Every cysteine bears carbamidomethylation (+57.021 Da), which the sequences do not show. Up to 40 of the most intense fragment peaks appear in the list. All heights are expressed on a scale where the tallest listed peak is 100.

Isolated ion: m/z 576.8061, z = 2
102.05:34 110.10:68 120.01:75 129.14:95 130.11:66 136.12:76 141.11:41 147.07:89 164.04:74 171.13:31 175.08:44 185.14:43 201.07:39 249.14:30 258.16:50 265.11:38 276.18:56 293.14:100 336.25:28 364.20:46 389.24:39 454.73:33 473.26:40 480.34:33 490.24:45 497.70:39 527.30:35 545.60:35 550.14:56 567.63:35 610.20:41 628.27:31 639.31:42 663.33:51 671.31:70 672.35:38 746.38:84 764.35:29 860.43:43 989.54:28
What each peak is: 147.07 [y1 +K], 276.18 [y2 +E], 389.24 [y3 +L], 490.24 [y4 +T], 860.43 [y7 +AWI], 989.54 [y8 +E], 164.04 [b1 +(+26.02)-H], 293.14 [b2 +E], 364.20 [b3 +A], 550.14 [b4 +W], 663.33 [b5 +I], 764.35 [b6 +T], 136.12 [a1], 265.11 [a2], 336.25 [a3], 567.63 [precursor-18^2+], 110.10 [immonium H]
Assignment: (+26.02)-HEAWITLEK
Probability: 85%
PTMs: an acetaldehyde adduct on the N-terminus
Share of listed intensity explained: 46%
Bond coverage: 8 of 8
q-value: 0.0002
Precursor neutral mass: 1151.598 Da
Order not shown by the fragments: none

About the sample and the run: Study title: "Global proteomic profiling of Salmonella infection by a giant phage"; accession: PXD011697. Sample species: Salmonella phage SPN3US. Experimental condition: material: cells; medium: M9CA medium with glucose. Peptides were produced with trypsin as the protease. These spectra were measured on Orbitrap Fusion Lumos. MS2 resolution: low (0.5 m/z tolerance).